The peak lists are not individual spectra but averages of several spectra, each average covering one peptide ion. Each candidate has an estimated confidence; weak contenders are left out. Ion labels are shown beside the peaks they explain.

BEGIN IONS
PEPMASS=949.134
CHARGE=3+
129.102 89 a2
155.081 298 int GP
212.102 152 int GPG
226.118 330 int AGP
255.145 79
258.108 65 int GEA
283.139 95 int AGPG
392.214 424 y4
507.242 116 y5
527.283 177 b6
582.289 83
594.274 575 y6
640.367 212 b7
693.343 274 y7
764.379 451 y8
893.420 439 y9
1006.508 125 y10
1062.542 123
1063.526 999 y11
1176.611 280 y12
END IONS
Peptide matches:
  VGEAGLLSVNC[Carbamidomethyl]SEAGPGALGLEAVSDSGTK [90%]
Molecular formula: C118H197N33O46S; Calculated monoisotopic mass: 2844.3811 Da; Matched intensity: 95%

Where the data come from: Species: Homo sapiens. The technique used to fragment the peptides was HCD.